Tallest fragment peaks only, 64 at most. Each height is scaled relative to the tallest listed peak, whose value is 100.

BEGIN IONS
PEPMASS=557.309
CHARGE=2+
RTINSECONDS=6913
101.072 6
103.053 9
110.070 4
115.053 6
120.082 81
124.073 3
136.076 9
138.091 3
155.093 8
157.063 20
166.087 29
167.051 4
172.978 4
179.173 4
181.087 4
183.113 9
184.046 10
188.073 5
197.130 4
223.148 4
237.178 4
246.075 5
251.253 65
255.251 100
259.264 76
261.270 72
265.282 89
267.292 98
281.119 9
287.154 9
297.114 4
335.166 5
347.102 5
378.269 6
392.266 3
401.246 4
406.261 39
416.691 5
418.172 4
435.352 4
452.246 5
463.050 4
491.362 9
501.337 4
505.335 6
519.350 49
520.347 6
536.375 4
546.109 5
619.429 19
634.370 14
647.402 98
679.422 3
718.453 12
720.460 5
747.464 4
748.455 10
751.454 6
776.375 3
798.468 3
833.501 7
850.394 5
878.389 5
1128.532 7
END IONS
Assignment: [TMTpro]-TIQVSDF (prob. 90%)
Modifications: a TMTpro tag on the N-terminus
Elemental formula: C44[13C]7H81N9[15N]2O16
Monoisotopic mass: 1112.6038 Da
Explained intensity: 28%
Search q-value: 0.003
Neutral mass: 1112.603 Da
Residues the ladder does not order: V4-S5
Fragment ions: 647.402: b3, 120.082: immonium F, 519.350: b2, 406.261: b1, 166.087: y1, 833.501: b5, 101.072: immonium Q, 378.269: a1, 501.337: b2-18

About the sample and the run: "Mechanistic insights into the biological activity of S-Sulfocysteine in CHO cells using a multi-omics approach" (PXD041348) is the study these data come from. The biological source of the sample is Cricetulus griseus. Sample details: run type: fraction series; strain: CHO-K1 GS; material: cells; extract: tryptic peptides, high pH reversed-phase fraction; fraction: fraction 2. Proteolysis was carried out with trypsin. For these measurements the instrument was timsTOF Pro.